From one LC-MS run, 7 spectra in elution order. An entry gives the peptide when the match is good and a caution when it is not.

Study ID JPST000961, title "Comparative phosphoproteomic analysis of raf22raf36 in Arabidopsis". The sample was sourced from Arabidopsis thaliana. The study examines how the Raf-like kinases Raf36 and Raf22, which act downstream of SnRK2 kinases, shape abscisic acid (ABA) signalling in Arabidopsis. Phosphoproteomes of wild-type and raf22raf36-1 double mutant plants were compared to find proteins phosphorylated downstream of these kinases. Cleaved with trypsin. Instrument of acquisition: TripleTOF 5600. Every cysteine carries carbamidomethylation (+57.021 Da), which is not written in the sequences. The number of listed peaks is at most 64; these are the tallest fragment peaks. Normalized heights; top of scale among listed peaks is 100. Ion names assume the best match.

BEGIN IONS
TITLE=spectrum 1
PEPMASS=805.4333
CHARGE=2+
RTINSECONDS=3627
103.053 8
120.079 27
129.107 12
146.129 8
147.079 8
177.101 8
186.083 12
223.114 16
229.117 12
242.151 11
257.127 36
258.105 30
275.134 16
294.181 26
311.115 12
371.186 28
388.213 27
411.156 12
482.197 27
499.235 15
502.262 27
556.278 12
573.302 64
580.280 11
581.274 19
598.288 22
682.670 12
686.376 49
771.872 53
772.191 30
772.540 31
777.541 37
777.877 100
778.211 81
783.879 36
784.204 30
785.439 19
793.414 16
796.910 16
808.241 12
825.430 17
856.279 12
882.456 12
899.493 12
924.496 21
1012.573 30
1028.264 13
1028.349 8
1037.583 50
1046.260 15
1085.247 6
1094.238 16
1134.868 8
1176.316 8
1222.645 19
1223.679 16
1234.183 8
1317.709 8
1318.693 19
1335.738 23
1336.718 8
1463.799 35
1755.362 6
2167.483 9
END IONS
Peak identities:
m/z 147.079: y1
m/z 275.134: y2
m/z 388.213: y3
m/z 502.262: y4
m/z 573.302: y5
m/z 686.376: y6
m/z 785.439: y7
m/z 899.493: y8
m/z 1012.573: y9
m/z 499.235: b5
m/z 598.288: b6
m/z 825.430: b8
m/z 924.496: b9
m/z 1037.583: b10
m/z 1222.645: b12
m/z 1335.738: b13
m/z 1463.799: b14
m/z 258.105: y2-NH3
m/z 371.186: y3-NH3
m/z 556.278: y5-NH3
m/z 882.456: y8-NH3
m/z 411.156: b4-NH3
m/z 482.197: b5-NH3
m/z 580.280: b6-H2O
m/z 581.274: b6-NH3
m/z 1317.709: b13-H2O
m/z 1318.693: b13-NH3
m/z 796.910: parent-NH3^2+
m/z 242.151: int(LQ)
Candidate: QNANAVLNVIANLQQ
Estimated confidence: 0.99
Competing matches: none found
Modified residues: none | Chemical formula: C68H116N22O23 | Protein match: Aspartyl protease AED3 (AED3, O04496) | Protein's organism: Arabidopsis thaliana | Termini: one end was not made by the enzyme | Order not fixed by the main ion series: Q1-A5

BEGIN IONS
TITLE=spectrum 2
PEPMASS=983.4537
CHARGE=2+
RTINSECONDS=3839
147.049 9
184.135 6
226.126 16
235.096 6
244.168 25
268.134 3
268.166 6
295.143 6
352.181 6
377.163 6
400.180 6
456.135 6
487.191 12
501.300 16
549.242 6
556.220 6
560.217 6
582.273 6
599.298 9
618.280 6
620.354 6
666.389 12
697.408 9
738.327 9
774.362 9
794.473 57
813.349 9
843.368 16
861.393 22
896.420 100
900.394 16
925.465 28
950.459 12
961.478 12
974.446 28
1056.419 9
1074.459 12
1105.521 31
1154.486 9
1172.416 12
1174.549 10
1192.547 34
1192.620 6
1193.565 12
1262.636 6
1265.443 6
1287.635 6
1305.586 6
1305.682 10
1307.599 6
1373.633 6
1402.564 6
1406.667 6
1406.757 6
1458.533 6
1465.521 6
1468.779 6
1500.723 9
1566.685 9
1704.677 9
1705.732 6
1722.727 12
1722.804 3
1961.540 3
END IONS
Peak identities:
m/z 244.168: y2
m/z 501.300: y5
m/z 697.408: y7
m/z 794.473: y8
m/z 961.478: y9
m/z 1105.521: y11
m/z 1192.547: y12
m/z 1406.667: y14
m/z 1566.685: y15
m/z 896.420: y17^2+
m/z 400.180: b4
m/z 560.217: b5
m/z 861.393: b8
m/z 1172.416: b11
m/z 1722.727: b17
m/z 1174.549: y12-H2O
m/z 1287.635: y13-H2O
m/z 843.368: b8-H2O
m/z 900.394: b9-H2O
m/z 1074.459: b11-H3PO4
m/z 1705.732: b17-NH3
m/z 974.446: parent-H2O^2+
m/z 487.191: int(PQCT)
Candidate: SSPQCTLSGSS[Phospho]PPVGSLPK
Estimated confidence: 0.90
Competing matches: SSPQCTLSGS[Phospho]SPPVGSLPK - 0.05
Localization is not certain.
Modified residues: phosphorylation on S11 | Chemical formula: C79H133N22O32PS | Termini: one end was not made by the enzyme | Order not fixed by the main ion series: P3-Q4, T6-L7, G9-S10, P13-V14, G15-L17, P18-K19

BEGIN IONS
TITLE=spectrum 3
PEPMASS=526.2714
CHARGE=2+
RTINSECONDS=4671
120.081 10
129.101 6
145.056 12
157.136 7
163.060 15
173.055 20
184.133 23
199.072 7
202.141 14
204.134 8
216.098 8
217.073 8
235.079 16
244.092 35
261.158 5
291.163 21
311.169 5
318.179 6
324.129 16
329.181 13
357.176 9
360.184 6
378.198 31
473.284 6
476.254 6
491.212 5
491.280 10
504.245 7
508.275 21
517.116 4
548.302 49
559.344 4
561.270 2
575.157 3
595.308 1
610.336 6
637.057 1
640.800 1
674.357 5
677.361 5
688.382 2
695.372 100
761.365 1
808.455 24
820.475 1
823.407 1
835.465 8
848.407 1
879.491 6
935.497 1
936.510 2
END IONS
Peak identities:
m/z 204.134: y2
m/z 291.163: y3
m/z 378.198: y4
m/z 491.280: y5
m/z 548.302: y6
m/z 695.372: y7
m/z 808.455: y8
m/z 879.491: y9
m/z 936.510: y10
m/z 173.055: b2
m/z 244.092: b3
m/z 357.176: b4
m/z 504.245: b5
m/z 561.270: b6
m/z 674.357: b7
m/z 848.407: b9
m/z 129.101: y1-H2O
m/z 360.184: y4-H2O
m/z 677.361: y7-H2O
m/z 216.098: a3
m/z 329.181: a4
m/z 261.158: int(IF)
m/z 318.179: int(IFG)
m/z 120.081: imm. F
Candidate: N[Deamidated]GAIFGISSGK
Estimated confidence: 0.99
Competing matches: none found
Modified residues: deamidation on N1 | Chemical formula: C46H74N12O16 | Order not fixed by the main ion series: G10-K11

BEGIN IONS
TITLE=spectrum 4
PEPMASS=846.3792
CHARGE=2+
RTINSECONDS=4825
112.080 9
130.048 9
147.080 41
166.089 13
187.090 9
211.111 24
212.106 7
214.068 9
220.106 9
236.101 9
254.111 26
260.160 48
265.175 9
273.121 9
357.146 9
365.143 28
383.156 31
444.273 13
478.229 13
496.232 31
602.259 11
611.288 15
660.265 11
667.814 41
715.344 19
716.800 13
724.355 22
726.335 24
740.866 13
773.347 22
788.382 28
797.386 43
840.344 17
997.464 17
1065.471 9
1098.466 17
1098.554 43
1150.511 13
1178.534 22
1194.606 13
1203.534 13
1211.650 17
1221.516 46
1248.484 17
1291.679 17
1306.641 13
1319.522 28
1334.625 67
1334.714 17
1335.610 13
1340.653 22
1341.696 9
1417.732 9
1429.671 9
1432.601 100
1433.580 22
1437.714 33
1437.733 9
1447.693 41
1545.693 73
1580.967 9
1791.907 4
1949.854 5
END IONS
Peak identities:
m/z 260.160: y2
m/z 444.273: y4
m/z 1098.554: y10
m/z 1211.650: y11
m/z 1340.653: y12
m/z 1437.714: y13
m/z 1248.484: b11
m/z 1319.522: b12
m/z 660.265: b12^2+
m/z 1432.601: b13
m/z 716.800: b13^2+
m/z 1545.693: b14
m/z 773.347: b14^2+
m/z 130.048: y1-NH3
m/z 1194.606: y11-NH3
m/z 254.111: b3-H3PO4
m/z 383.156: b4-H3PO4
m/z 496.232: b5-H3PO4
m/z 726.335: b7-H3PO4
m/z 1150.511: b11-H3PO4
m/z 1221.516: b12-H3PO4
m/z 1334.625: b13-H3PO4
m/z 667.814: b13-H3PO4^2+
m/z 1447.693: b14-H3PO4
m/z 724.355: b14-H3PO4^2+
m/z 797.386: parent-H3PO4^2+
Candidate: S[Phospho]SPELTETHGEALLQ
Estimated confidence: 0.65
Competing matches: SS[Phospho]PELTETHGEALLQ - 0.30
Localization is not certain.

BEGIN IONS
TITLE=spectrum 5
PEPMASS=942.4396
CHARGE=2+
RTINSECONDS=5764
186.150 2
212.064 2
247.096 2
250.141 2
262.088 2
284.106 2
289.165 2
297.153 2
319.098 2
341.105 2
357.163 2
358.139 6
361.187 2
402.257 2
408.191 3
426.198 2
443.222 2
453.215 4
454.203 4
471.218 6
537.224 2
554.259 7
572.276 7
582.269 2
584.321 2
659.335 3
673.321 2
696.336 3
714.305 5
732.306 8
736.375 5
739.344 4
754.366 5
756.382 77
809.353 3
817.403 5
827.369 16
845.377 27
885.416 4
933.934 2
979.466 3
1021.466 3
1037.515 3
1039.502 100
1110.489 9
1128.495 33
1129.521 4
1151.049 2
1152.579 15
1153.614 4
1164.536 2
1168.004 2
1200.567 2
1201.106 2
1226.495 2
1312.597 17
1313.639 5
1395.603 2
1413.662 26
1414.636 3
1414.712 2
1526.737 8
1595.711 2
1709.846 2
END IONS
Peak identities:
m/z 289.165: y2
m/z 659.335: y5
m/z 756.382: y6
m/z 885.416: y7
m/z 1039.502: y9
m/z 1152.579: y10
m/z 1312.597: y11
m/z 1413.662: y12
m/z 1526.737: y13
m/z 358.139: b4
m/z 471.218: b5
m/z 572.276: b6
m/z 732.306: b7
m/z 845.377: b8
m/z 1128.495: b11
m/z 1595.711: b15
m/z 739.344: y6-NH3
m/z 212.064: b3-H2O
m/z 341.105: b4-NH3
m/z 453.215: b5-H2O
m/z 554.259: b6-H2O
m/z 827.369: b8-H2O
m/z 1110.489: b11-H2O
m/z 443.222: a5
m/z 933.934: parent-NH3^2+
m/z 582.269: int(PPCLN)
Candidate: N[Deamidated]GGQLTCLPGEPPCLNR
Estimated confidence: 0.98
Competing matches: none found
Modified residues: deamidation on N1 | Chemical formula: C77H126N24O27S2 | Order not fixed by the main ion series: N1-Q4, P9-G10, P13-L15, N16-R17

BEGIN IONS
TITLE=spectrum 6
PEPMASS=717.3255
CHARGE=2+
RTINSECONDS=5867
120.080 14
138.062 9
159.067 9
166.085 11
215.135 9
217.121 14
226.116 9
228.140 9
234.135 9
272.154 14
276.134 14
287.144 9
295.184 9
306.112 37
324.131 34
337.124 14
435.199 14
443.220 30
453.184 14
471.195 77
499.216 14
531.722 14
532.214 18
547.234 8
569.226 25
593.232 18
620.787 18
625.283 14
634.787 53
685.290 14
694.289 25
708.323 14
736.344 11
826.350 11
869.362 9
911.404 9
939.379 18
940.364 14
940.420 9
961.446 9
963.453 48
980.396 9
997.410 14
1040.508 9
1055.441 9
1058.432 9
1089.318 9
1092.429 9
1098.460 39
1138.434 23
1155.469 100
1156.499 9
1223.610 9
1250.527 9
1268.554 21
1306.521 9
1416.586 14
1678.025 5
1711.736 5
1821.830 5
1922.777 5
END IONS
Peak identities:
m/z 166.085: y1
m/z 963.453: y10
m/z 324.131: b3
m/z 471.195: b4
m/z 625.283: b6
m/z 826.350: b8
m/z 997.410: b10
m/z 499.216: b10^2+
m/z 1098.460: b11
m/z 1155.469: b12
m/z 1268.554: b13
m/z 634.787: b13^2+
m/z 453.184: b4-H2O
m/z 694.289: b7-H2O
m/z 980.396: b10-NH3
m/z 1138.434: b12-NH3
m/z 708.323: parent-H2O^2+
m/z 120.080: imm. F
Candidate: HADFPGSNNGTGLF
Estimated confidence: 0.99
Competing matches: none found
Modified residues: none | Chemical formula: C63H88N18O21 | Protein match: Phosphoribulokinase, chloroplastic (At1g32060, P25697) | Protein's organism: Arabidopsis thaliana | Termini: one end was not made by the enzyme | Order not fixed by the main ion series: H1-D3, P5-G6, S7-N8, N9-G10

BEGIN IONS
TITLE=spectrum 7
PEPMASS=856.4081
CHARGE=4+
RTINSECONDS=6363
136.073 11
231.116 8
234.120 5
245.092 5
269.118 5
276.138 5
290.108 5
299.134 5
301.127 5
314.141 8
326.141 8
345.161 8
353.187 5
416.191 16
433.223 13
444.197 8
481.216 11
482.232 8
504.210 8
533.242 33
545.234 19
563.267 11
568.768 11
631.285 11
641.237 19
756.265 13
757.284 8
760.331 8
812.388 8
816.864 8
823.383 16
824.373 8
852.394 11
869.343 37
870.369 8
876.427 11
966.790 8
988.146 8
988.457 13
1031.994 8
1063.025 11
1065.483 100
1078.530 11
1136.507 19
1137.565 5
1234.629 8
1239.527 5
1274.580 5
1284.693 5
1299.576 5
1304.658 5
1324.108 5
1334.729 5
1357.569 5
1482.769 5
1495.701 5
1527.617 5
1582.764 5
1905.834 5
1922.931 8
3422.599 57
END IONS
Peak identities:
m/z 481.216: y4
m/z 641.237: y5
m/z 756.265: y6
m/z 869.343: y7
m/z 1065.483: y9
m/z 533.242: y9^2+
m/z 1136.507: y10
m/z 568.768: y10^2+
m/z 1299.576: y11
m/z 988.146: y27^3+
m/z 314.141: b4
m/z 876.427: b9
m/z 326.141: y3-H2O
m/z 1905.834: y18-NH3
m/z 545.234: b6-NH3
m/z 631.285: b7-H2O
m/z 760.331: b8-NH3
m/z 3422.599: parent
Candidate: GAANFTSQVIIM[Oxidation]NHPGQIGNGYAPVLDCHTSH
Estimated confidence: 0.60
Competing matches: GAANFTSQVIIMNHP[Oxidation]GQIGNGYAPVLDCHTSH - 0.25; other - 0.15
Localization is not certain.